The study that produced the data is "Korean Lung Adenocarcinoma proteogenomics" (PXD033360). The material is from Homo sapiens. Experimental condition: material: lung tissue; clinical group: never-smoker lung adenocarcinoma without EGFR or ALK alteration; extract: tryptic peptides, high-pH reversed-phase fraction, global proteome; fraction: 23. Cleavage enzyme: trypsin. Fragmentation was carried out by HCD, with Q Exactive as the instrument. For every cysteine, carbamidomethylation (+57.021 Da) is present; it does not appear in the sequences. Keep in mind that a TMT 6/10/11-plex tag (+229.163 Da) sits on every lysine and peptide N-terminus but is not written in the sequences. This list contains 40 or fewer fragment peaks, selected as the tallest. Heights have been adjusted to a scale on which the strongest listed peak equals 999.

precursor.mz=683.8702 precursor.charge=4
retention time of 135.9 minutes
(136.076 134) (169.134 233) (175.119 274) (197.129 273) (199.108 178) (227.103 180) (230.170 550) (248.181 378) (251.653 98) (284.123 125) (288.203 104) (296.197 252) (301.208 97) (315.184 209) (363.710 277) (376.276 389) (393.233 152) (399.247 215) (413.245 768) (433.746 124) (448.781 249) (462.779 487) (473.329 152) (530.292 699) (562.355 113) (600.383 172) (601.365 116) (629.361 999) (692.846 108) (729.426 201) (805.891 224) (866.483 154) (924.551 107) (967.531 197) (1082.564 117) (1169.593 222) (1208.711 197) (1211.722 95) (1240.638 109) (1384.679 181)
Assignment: YHVPVVVVPEGSASDTHEQAILR (confidence 99%)
Modified residues: only the fixed ones
Elemental formula: C119[13C]4H195N32[15N]O37
Theoretical neutral mass: 2731.4496 Da
Precursor mass error: +0.8 ppm
Share of listed intensity explained: 80%
Bonds covered: 17 of 22
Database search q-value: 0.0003
Source protein: Dolichyl-diphosphooligosaccharide--protein glycosyltransferase subunit 2 (RPN2, P04844)
Protein positions: 267-289
Taxon: Homo sapiens
Precursor neutral mass: 2731.452 Da
Residues whose order the peaks leave open: P9-E10, G11-S12, Q19-I21
Assigned peaks:
ion	m/z
imm. Y	136.08
VP-CO internal	169.13
y1+	175.12
VP internal	197.13
PE-CO internal	199.11
PE internal	227.10
whole tag	230.17
PEG internal	284.12
y2+	288.20
VPV internal	296.20
b3++	315.18
b4++	363.71
b1+	393.23
b5++	413.25
y7++	433.75
b6++	462.78
b2+	530.29
y5+	600.38
a3+	601.37
b3+	629.36
y13++	692.85
y6+	729.43
y15++	805.89
y7+	866.48
b6+	924.55
y8+	967.53
y9+	1082.56
y10+	1169.59
y11+	1240.64
y13+	1384.68